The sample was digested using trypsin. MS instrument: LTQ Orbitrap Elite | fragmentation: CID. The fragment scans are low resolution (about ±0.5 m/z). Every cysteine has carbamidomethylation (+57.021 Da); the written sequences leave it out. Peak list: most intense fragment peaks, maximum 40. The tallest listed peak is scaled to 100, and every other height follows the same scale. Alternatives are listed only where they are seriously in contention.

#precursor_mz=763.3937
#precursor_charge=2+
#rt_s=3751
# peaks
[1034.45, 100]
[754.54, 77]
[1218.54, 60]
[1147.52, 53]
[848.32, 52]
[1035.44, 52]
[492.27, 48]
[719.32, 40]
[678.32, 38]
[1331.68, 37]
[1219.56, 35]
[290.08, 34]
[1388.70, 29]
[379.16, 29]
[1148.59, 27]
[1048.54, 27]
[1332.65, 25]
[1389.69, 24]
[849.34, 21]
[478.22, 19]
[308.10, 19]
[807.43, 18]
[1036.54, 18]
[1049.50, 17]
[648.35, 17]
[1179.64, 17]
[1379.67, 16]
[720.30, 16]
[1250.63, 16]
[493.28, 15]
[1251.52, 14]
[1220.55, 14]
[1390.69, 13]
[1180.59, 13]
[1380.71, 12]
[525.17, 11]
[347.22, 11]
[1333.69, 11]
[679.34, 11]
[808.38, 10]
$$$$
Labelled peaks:
  1034.45 y8+
  754.54 precursor-H2O++
  1218.54 y10+
  1147.52 y9+
  848.32 y7+
  1035.44 y8+ iso1
  492.27 b5+
  719.32 y6+
  678.32 b6+
  1331.68 y11+
  1219.56 y10+ iso1
  290.08 b3-H2O+
  1388.70 y12+
  379.16 b4+
  1148.59 y9+ iso1
  1048.54 b9+
  1332.65 y11+ iso1
  1389.69 y12+ iso1
  849.34 y7+ iso1
  478.22 y4+
  308.10 b3+
  807.43 b7+
  1049.50 b9+ iso1
  648.35 y5+
  1179.64 b10+
  1379.67 b12+
  720.30 y6+ iso1
  1250.63 b11+
  493.28 b5+ iso1
  1251.52 b11+ iso1
  1180.59 b10+ iso1
  1380.71 b12+ iso1
  347.22 y3+
  679.34 b6+ iso1
  808.38 b7+ iso1
Putative IDs:
1. HGLALWEAK[Acetyl]MAEK - 99%
Modifications: acetylation on K9
Theoretical neutral mass: 1524.7759 Da
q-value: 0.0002
From protein: Methylcytosine dioxygenase TET2 (TET2, Q6N021)
Residues: 1912-1924
Taxon: Homo sapiens